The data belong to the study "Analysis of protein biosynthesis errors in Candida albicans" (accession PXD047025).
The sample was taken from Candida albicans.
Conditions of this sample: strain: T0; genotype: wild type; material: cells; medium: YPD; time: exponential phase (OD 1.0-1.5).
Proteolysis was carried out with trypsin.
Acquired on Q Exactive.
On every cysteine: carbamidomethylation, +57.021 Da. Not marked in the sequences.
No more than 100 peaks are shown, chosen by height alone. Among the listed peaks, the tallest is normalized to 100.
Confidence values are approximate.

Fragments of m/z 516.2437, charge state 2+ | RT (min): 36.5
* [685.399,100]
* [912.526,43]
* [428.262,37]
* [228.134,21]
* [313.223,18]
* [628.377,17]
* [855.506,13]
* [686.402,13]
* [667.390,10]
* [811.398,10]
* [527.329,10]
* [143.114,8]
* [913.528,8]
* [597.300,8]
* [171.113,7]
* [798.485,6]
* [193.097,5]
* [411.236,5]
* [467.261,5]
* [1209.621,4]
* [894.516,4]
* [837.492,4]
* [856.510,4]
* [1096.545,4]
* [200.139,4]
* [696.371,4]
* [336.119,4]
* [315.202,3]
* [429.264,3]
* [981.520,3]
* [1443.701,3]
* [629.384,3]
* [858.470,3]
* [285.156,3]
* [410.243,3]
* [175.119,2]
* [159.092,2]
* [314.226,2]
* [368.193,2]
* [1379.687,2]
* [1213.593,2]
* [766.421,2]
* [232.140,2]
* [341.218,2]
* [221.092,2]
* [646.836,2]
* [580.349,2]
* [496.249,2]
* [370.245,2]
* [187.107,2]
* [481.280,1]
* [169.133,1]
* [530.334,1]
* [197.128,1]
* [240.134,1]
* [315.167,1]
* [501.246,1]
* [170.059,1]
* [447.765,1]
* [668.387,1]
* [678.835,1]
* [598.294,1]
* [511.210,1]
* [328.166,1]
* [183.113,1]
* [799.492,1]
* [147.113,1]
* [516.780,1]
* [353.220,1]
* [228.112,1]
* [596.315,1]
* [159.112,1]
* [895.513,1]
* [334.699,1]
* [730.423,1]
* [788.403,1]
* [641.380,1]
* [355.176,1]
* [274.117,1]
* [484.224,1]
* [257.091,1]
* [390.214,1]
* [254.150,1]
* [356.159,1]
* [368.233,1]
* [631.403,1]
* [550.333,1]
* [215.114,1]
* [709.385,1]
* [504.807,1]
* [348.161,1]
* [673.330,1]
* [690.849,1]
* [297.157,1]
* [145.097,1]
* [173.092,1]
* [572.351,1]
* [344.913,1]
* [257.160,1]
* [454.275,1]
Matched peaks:
* 175.119 = y1
* 193.097 = a2
* 221.092 = b2
* 336.119 = b3
* 496.249 = y4
* 597.300 = y5
* 696.371 = y6
* 811.398 = y7
Suggested sequence: GYDVTSFSR
Reliability: 90%
Mods: none; Calculated monoisotopic mass: 1030.4720 Da; Matched intensity: 8%; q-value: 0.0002; From protein: Ubiquinone biosynthesis protein (CAALFM_C700300WA, A0A1D8PQJ9); Location: 26-34; Neutral mass: 1030.473 Da; Residues whose order the peaks leave open: G1-Y2, S6-S8
Probable second peptide in the scan: WSVQISM[Oxidation]LDSQGKEHPAK, charge 4, m/z 515.01; its peaks: y1 147.113, b2 274.117, y3 315.202, b4 501.246, y7 766.421, y11 1209.621